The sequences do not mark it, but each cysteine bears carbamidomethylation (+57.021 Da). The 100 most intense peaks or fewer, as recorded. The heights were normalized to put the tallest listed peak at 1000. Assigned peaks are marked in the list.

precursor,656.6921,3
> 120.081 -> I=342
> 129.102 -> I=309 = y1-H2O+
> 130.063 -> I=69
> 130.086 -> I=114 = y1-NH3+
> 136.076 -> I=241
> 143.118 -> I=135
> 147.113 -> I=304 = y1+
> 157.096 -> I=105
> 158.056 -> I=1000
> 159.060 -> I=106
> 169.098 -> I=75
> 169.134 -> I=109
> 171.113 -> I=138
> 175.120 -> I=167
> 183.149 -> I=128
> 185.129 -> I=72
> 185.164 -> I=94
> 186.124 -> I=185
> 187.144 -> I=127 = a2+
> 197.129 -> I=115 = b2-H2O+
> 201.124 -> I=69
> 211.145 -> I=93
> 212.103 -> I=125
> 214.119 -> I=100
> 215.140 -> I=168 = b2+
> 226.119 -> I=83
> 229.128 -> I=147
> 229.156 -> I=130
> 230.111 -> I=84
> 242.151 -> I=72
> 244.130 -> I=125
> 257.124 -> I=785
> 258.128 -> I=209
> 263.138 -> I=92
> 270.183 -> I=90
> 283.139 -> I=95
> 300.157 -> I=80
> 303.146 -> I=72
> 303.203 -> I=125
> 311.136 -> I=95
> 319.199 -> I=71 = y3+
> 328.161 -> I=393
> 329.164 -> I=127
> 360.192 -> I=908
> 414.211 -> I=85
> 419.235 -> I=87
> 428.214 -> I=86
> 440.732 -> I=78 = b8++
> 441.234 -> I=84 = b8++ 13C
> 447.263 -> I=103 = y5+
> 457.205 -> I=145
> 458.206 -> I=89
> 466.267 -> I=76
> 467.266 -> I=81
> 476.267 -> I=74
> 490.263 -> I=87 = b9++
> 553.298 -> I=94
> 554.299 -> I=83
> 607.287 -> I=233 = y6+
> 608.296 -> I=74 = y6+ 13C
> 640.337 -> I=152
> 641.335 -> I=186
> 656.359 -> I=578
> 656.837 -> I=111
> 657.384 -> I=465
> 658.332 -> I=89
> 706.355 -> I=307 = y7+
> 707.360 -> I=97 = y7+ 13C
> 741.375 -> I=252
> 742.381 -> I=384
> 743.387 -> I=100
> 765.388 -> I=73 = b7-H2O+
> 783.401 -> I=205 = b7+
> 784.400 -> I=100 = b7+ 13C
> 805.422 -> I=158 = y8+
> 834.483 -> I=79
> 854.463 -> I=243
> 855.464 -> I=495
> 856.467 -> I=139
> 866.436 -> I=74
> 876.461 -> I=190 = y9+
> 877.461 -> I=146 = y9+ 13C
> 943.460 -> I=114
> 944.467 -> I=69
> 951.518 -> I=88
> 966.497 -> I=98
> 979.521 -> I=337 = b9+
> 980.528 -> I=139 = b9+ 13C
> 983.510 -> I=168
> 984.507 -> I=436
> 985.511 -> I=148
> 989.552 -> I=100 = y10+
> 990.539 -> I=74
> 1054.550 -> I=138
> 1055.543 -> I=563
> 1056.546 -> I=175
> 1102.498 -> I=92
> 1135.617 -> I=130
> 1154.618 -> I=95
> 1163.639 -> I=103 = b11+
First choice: LTAERPDPVLAVVCGAATK
Match confidence: 99%
Mods: only the fixed ones
Mass error: +1.8 ppm
Matched intensity: 22%

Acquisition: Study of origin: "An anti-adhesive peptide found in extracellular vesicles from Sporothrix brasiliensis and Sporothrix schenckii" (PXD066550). Source species: Sporothrix sp. Proteolysis was carried out with trypsin. How were the spectra acquired? On Orbitrap Exploris 480, using HCD.